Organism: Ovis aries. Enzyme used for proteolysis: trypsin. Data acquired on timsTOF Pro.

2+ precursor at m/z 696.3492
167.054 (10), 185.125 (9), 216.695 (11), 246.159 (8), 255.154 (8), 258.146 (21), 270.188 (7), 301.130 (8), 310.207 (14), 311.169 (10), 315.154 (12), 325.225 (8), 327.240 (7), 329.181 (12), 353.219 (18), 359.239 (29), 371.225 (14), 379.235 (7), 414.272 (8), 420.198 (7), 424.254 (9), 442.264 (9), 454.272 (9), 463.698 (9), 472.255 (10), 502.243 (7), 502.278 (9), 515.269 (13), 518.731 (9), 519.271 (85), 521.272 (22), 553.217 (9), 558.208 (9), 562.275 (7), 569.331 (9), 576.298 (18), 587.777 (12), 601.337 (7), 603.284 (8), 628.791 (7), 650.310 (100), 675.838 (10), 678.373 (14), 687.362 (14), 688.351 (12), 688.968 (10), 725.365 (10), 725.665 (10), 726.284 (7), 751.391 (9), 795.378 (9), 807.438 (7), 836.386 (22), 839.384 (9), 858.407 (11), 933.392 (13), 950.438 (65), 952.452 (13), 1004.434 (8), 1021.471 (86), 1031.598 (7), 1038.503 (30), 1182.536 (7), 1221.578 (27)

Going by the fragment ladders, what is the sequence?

With m/z 696.3492 and charge 2+, the precursor has a neutral mass of 1390.684 Da.

y series, C-terminal end first, starting from the mass of water plus a proton (19.018):
y2 246.159: +227.141 = a gap consistent with A + R, or L/I + N, or Q + V
y3 359.239: +113.080 = L/I
y4 519.271: +160.032 = C(+57.02)
y5 650.310: +131.039 = M
y6 836.386: +186.076 = W
y7 950.438: +114.052 = N
y8 1021.471: +71.033 = A
y10 1221.578: +200.107 = a gap consistent with L/I + S, or T + V
The last y ion falls 170.11 short of MH+, which corresponds to a gap consistent with A + V, or G + L/I

Take a proton (1.007) as the start and read the b series from the N-terminus:
b? 258.146: +257.139 = a gap consistent with E + K, or R + T
b? 371.225: +113.079 = L/I
b? 442.264: +71.039 = A

Given the precursor mass, the b ion at 258.146 and the y ion at 1221.578 break bonds that are 87.03 apart: S

Combined: (170.11 Da)SLANWMC[Carbamidomethyl]L(227.141 Da). These steps give only the mass of each gap. I and L are not distinguished.

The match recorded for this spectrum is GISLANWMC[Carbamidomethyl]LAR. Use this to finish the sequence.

- GI: calculated 170.106, observed 170.11
- AR: calculated 227.138, observed 227.141
The peptide's calculated mass is 1390.685 Da.

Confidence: very strong, 99%
Labelled peaks: 650.310: y5, 1021.471: y8, 519.271: y4, 950.438: y7, 359.239: y3, 1221.578: y10, 836.386: y6, 258.146: b3, 353.219: b4-H2O, 371.225: b4, 933.392: y7-NH3, 725.365: b7-NH3, 424.254: b5-H2O, 442.264: b5, 301.130: int. NW, 246.159: y2, 414.272: a5, 1004.434: y8-NH3, 502.243: y4-NH3